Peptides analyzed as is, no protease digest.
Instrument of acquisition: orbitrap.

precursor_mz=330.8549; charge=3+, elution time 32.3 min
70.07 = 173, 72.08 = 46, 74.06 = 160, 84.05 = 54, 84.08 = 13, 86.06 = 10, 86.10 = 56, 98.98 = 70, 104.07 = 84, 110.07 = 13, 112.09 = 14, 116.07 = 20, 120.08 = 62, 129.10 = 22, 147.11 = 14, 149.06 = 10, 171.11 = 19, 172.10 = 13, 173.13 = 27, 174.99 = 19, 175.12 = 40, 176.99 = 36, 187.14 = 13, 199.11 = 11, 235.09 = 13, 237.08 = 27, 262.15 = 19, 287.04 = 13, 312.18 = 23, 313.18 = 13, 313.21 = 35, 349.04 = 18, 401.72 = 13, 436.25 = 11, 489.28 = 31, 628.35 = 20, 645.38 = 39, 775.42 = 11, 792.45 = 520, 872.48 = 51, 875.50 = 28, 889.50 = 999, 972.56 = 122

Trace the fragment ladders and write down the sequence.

Precursor m/z 330.8549 at 3+ works out to 989.543 Da neutral mass.

From a start of water plus a proton (19.018), the y ions read from the C-terminal end:
y1 175.12: +156.10 = R
y2 262.15: +87.03 = S
y(n) 489.28: +227.13 = possibly A + R, or L/I + N, or Q + V
y(n) 645.38: +156.10 = R
y(n) 792.45: +147.07 = F
y(n) 889.50: +97.05 = P
Delta (MH+ - last y): 101.05 = T

From these steps alone: TPFR[227.13]SR.

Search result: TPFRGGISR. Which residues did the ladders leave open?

- GGI: calculated 227.127, observed 227.13
Total: 989.541 Da calculated, 989.543 Da from the precursor.

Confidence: very strong
Fragment ions:
| m/z | ion |
|---|---|
| 175.12 | y1 |
| 262.15 | y2 |
| 489.28 | y5 |
| 645.38 | y6 |
| 792.45 | y7 |
| 889.50 | y8 |
| 199.11 | b2 |
| 628.35 | y6-NH3 |
| 775.42 | y7-NH3 |
| 872.48 | y8-NH3 |
| 436.25 | y8-H2O++ |
| 74.06 | a1 |
| 171.11 | a2 |
| 70.07 | imm P |
| 86.10 | imm L/I |
| 112.09 | imm R-NH3 |
| 120.08 | imm F |